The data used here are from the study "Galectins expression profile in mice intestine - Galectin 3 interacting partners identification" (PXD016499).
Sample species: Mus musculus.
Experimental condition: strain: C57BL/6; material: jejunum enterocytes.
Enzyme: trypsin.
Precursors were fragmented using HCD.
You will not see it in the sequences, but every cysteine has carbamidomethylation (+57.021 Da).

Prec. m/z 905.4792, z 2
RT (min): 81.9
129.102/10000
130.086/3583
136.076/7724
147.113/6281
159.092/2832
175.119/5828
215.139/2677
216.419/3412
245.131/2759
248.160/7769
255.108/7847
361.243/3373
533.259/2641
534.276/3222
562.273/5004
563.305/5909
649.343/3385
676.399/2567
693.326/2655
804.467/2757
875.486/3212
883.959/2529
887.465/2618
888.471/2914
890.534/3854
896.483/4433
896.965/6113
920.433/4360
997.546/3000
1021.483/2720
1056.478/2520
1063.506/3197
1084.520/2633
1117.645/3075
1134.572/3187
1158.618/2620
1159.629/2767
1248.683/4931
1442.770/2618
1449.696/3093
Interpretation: (+26.02)-NGGLGHMNITLLSDITK (0.80)
Neutral mass: 1808.944 Da
Ion assignments:
129.102/10000 y1-H2O
130.086/3583 y1-NH3
136.076/7724 ?
147.113/6281 y1
159.092/2832 ?
175.119/5828 ?
215.139/2677 internal IT
216.419/3412 ?
245.131/2759 ?
248.160/7769 y2
255.108/7847 b3
361.243/3373 y3
533.259/2641 ?
534.276/3222 a6
562.273/5004 b6
563.305/5909 y5
649.343/3385 ?
676.399/2567 y6
693.326/2655 b7
804.467/2757 ?
875.486/3212 ?
883.959/2529 ?
887.465/2618 ?
888.471/2914 ?
890.534/3854 y8
896.483/4433 precursor-H2O++
896.965/6113 precursor-NH3++
920.433/4360 b9
997.546/3000 ?
1021.483/2720 b10
1056.478/2520 ?
1063.506/3197 ?
1084.520/2633 ?
1117.645/3075 y10
1134.572/3187 b11
1158.618/2620 ?
1159.629/2767 ?
1248.683/4931 y11
1442.770/2618 y13
1449.696/3093 b14